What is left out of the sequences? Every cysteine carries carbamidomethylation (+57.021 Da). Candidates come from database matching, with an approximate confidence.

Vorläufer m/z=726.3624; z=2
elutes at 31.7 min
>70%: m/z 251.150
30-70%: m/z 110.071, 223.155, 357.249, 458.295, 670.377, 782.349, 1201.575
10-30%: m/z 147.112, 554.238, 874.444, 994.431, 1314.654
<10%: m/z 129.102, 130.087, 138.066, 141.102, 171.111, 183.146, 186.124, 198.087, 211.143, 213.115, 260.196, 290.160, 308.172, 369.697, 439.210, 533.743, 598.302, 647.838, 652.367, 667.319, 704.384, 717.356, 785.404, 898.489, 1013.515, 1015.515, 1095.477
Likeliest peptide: HLGMDIDPDTPLK
Match confidence: 99%
Elemental formula: C63H102N16O21S; Theoretical neutral mass: 1450.7126 Da; Taxon: Escherichia coli; Measured neutral mass: 1450.710 Da; Stretches of unproven order: P8-D9
Fragment assignments: 251.150 = b2; 110.071 = immonium H; 223.155 = a2; 670.377 = y6; 1201.575 = y11; 782.349 = b7; 357.249 = y3; 458.295 = y4; 147.112 = y1; 1314.654 = y12; 994.431 = b9; 554.238 = b5; 129.102 = y1-18; 1095.477 = b10; 717.356 = precursor-18^2; 308.172 = b3; 130.087 = y1-17; 785.404 = y7; 898.489 = y8; 1013.515 = y9; 439.210 = b4; 171.111 = internal LG; 290.160 = b3-18; 652.367 = y6-18; 211.143 = internal PL; 667.319 = b6; 260.196 = y2

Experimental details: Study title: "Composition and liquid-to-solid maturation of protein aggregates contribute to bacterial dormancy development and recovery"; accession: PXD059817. The specimen is from Escherichia coli. The study examines how protein aggregation, especially of energy-related proteins, drives ATP depletion and dormancy in Escherichia coli, and how aggregates mature from liquid-like condensates to solid aggregates during the transition from persister to viable-but-nonculturable state. Insoluble protein aggregates were isolated from cultures and analysed by proteomics; only one run is deposited. Recorded for this sample: material: cells; extract: insoluble protein aggregates (detergent-washed pellet). Digestion protease: trypsin. The instrument in this experiment was Q Exactive HF.